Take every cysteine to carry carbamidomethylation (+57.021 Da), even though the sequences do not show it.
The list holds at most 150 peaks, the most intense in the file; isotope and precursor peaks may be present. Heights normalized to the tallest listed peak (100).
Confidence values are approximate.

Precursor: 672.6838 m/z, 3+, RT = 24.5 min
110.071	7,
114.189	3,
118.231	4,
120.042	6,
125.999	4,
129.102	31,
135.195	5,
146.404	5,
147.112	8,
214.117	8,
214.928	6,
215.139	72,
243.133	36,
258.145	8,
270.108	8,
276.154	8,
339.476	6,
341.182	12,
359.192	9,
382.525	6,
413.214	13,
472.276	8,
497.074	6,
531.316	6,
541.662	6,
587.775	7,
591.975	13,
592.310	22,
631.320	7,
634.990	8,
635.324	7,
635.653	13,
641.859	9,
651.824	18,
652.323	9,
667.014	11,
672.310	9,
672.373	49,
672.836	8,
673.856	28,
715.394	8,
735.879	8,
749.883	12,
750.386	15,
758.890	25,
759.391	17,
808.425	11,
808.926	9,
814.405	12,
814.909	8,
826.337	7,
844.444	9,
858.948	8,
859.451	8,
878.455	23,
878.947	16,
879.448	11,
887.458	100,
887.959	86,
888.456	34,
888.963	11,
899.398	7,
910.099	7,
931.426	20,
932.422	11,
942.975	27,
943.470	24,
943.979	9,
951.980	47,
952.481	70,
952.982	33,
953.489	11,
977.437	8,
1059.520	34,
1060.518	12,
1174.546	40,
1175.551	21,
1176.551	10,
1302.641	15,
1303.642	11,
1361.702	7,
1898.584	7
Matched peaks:
m/z 110.071: Imm-H
m/z 129.102: y1-H2O+
m/z 147.112: y1+
m/z 215.139: a2+
m/z 243.133: b2+
m/z 258.145: y2-H2O+
m/z 276.154: y2+
m/z 359.192: int GTVT
m/z 413.214: y3+
m/z 587.775: y10++
m/z 591.975: y16+++
m/z 592.310: y16+++ isotope
m/z 631.320: y5+
m/z 634.990: y17+++
m/z 635.324: y17+++ isotope
m/z 635.653: y17+++ 2nd isotope
m/z 651.824: y11++
m/z 652.323: y11++ isotope
m/z 667.014: prec-NH3+++
m/z 749.883: y13-H2O++
m/z 750.386: y13-H2O++ isotope
m/z 758.890: y13++
m/z 759.391: y13++ isotope
m/z 808.425: y14++
m/z 808.926: y14++ isotope
m/z 858.948: y15++
m/z 859.451: y15++ isotope
m/z 878.455: y16-H2O++
m/z 887.458: y16++
m/z 887.959: y16++ isotope
m/z 888.456: y16++ 2nd isotope
m/z 888.963: y16++ 3rd isotope
m/z 931.426: y8+
m/z 932.422: y8+ isotope
m/z 942.975: y17-H2O++
m/z 943.470: y17-H2O++ isotope
m/z 943.979: y17-H2O++ 2nd isotope
m/z 951.980: y17++
m/z 952.481: y17++ isotope
m/z 952.982: y17++ 2nd isotope
m/z 953.489: y17++ 3rd isotope
m/z 1059.520: y9+
m/z 1060.518: y9+ isotope
m/z 1174.546: y10+
m/z 1175.551: y10+ isotope
m/z 1176.551: y10+ 2nd isotope
m/z 1302.641: y11+
m/z 1303.642: y11+ isotope
Possible sequences: {"IEGTVTIKN[Deamidated]KGNEAFHEK": "very strong"}
Mods: deamidation on N9
Calculated mass: 2015.0324 Da
Error: -1.4 ppm
Bonds covered: 13 of 17
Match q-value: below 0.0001
Neutral mass: 2015.030 Da
Order not fixed by the main ion series: T6-I7, G11-E13, A14-F15

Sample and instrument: Species sampled: Prevotella intermedia ATCC 25611 = DSM 20706. Sample conditions: strain: ATCC 25611. The enzyme used for digestion was trypsin. The experiment used Orbitrap Fusion Lumos as its mass spectrometer.